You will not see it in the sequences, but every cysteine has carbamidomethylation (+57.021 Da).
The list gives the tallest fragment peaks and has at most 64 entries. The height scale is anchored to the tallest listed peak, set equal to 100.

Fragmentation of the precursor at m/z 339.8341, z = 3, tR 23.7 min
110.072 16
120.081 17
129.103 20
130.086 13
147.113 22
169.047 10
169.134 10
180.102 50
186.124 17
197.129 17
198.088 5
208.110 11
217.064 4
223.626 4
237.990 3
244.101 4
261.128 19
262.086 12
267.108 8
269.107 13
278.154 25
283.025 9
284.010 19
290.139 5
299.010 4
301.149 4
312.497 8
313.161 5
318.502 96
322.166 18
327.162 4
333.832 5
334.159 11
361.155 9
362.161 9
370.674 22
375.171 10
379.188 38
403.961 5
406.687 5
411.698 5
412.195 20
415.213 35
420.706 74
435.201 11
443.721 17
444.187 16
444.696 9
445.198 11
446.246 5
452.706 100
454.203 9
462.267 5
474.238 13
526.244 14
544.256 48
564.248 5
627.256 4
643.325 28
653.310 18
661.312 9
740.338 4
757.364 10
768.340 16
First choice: LM[+15.9949]NVEHMK [0.99]
Mods: oxidation on M2
Molecular formula: C42H72N12O13S2
Theoretical neutral mass: 1016.4783 Da
Precursor error: +2.1 ppm
Share of listed intensity explained: 70%
Bonds covered: 7 of 7
Protein: PiggyBac transposable element-derived protein 1 (PGBD1, Q96JS3)
Protein positions: 660-667
Annotation: 110.072 imm(H), 129.103 y(1)-18, 130.086 y(1)-17, 147.113 y(1), 197.129 b(2)-64, 208.110 y(3)(2+), 261.128 b(2), 262.086 internal-M[+15.9949]N, 267.108 internal-EH, 269.107 internal-HM, 278.154 y(2), 313.161 y(5)-18(2+), 318.502 p-64(3+), 322.166 y(5)(2+), 333.832 p-18(3+), 334.159 p-17(3+), 361.155 internal-M[+15.9949]NV, 362.161 b(6)-17(2+), 370.674 b(6)(2+), 375.171 b(3), 379.188 y(6)(2+), 415.213 y(3), 420.706 y(7)-64(2+), 444.187 y(7)-17(2+), 446.246 a(4), 452.706 y(7)(2+), 474.238 b(4), 526.244 y(4)-18, 544.256 y(4), 643.325 y(5), 740.338 b(6), 757.364 y(6)

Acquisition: Species of origin: Homo sapiens. These are HCD spectra.